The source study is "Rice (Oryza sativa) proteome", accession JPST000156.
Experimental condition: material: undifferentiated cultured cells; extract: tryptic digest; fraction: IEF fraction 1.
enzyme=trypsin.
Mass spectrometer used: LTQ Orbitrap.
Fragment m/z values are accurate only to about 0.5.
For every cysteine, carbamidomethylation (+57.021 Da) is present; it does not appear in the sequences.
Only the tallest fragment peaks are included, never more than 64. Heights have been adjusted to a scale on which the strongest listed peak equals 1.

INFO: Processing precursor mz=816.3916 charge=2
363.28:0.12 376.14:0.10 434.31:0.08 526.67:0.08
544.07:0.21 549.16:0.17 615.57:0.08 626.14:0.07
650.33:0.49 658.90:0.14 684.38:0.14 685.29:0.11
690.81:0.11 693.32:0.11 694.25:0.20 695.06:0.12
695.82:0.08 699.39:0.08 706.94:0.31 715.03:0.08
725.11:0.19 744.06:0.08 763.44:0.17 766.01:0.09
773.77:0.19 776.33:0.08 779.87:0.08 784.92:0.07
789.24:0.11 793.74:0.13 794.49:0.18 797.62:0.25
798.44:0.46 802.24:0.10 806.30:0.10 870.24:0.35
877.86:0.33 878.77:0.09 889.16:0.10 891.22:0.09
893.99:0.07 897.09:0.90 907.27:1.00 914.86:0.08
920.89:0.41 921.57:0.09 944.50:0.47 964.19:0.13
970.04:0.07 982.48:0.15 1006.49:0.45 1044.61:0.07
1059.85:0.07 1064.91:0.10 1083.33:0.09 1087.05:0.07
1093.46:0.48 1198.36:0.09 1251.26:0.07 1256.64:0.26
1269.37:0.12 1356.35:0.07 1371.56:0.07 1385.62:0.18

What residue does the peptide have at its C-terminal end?
Residue: lysine (K).

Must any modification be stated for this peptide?
No, none.

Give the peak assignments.
y9	907.27
y6	650.33
y11	1093.46
y10	1006.49
y12	1256.64
b6	725.11
b7-H2O	794.49
y13	1385.62
y7	763.44
y5	549.16
b9	982.48
y3	363.28
y13++	693.32
b3	376.14
b10	1083.33
b11	1198.36
y4	434.31
b5	626.14

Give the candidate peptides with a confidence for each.
FVEYSVSGLTDASEK
Assignment confidence: 99%